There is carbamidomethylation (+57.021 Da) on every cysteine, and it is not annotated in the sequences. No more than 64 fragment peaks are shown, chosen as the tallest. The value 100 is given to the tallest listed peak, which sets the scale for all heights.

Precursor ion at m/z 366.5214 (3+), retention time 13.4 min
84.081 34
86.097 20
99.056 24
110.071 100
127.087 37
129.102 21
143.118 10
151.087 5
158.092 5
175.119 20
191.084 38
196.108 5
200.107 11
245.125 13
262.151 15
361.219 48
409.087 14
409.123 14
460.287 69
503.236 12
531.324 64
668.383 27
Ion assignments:
* 110.071 = imm H
* 158.092 = y1-NH3
* 175.119 = y1
* 191.084 = a2
* 245.125 = y2-NH3
* 262.151 = y2
* 361.219 = y3
* 460.287 = y4
* 503.236 = b5-CH4SO
* 531.324 = y5
* 668.383 = y6
First choice: M[Oxidation]APNHAVVSR
ID confidence: 95%
PTMs: oxidation on M1
Share of listed intensity explained: 68%
Backbone bonds with an ion: 6 of 9
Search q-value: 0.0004
From protein: Lactotransferrin (LTF, P02788)
Location: 612-621
Neutral mass: 1096.542 Da
Peptide ends: one end was not made by the enzyme

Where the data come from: The sample under study is from Homo sapiens. Neutrophils in RPMI with 2% AB serum stimulated 4 h; NETs released by micrococcal nuclease, captured on Strataclean beads, on-bead trypsin digestion; nanoLC C18 1 h gradient, Q Exactive HF positive DDA top-10 HCD, label-free quantification. Experimental condition: material: neutrophil extracellular trap proteins (nuclease-released); treatment: PMA (phorbol 12-myristate 13-acetate); dose: 50 nM; time: 4 h stimulation; medium: RPMI 1640 with 2% human AB serum. enzyme=trypsin.